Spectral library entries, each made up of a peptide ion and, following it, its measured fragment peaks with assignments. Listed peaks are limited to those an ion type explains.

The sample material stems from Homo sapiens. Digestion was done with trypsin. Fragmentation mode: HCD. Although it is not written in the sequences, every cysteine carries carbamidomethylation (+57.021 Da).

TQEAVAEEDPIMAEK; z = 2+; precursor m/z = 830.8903
• 129.102 → 20 "y1-H2O"
• 147.113 → 13 "y1"
• 171.113 → 4 "internal-AV"
• 173.092 → 6 "internal-EA-CO"
• 183.149 → 7 "internal-PI-CO"
• 201.087 → 16 "internal-EA"
• 202.118 → 7 "a2"
• 203.085 → 4 "internal-MA"
• 211.144 → 7 "internal-PI"
• 212.103 → 8 "b2-H2O"
• 213.087 → 8 "b2-NH3"
• 230.113 → 99 "b2"
• 242.150 → 8 "internal-AVA"
• 258.108 → 9 "internal-QE"
• 258.145 → 9 "y2-H2O"
• 276.156 → 9 "y2"
• 282.145 → 6 "internal-EAV-H2O"
• 300.155 → 11 "internal-EAV"
• 326.172 → 4 "internal-DPI"
• 329.145 → 13 "internal-QEA"
• 332.128 → 4 "internal-MAE"
• 341.146 → 8 "b3-H2O"
• 342.130 → 11 "b3-NH3"
• 342.184 → 7 "internal-PIM"
• 347.192 → 22 "y3"
• 359.156 → 59 "b3"
• 371.193 → 4 "internal-EAVA"
• 402.198 → 5 "y7²⁺"
• 412.181 → 8 "b4-H2O"
• 413.167 → 13 "b4-NH3"
• 413.223 → 7 "internal-PIMA"
• 430.193 → 51 "b4"
• 445.156 → 9 "internal-AEED"
• 455.214 → 3 "internal-EDPI"
• 457.212 → 4 "internal-DPIM"
• 460.221 → 4 "y4-H2O"
• 471.171 → 4 "internal-EEDP"
• 478.232 → 47 "y4"
• 501.268 → 3 "a5"
• 511.252 → 4 "b5-H2O"
• 529.262 → 4 "b5"
• 542.265 → 11 "internal-PIMAE"
• 582.285 → 4 "b6-H2O"
• 591.317 → 4 "y5"
• 688.369 → 100 "y6"
• 803.394 → 15 "y7"
• 932.440 → 18 "y8"
• 1061.483 → 19 "y9"
• 1132.517 → 63 "y10"
• 1231.587 → 18 "y11"
• 1302.624 → 18 "y12"
• 1431.669 → 16 "y13"
Reliability: 0.99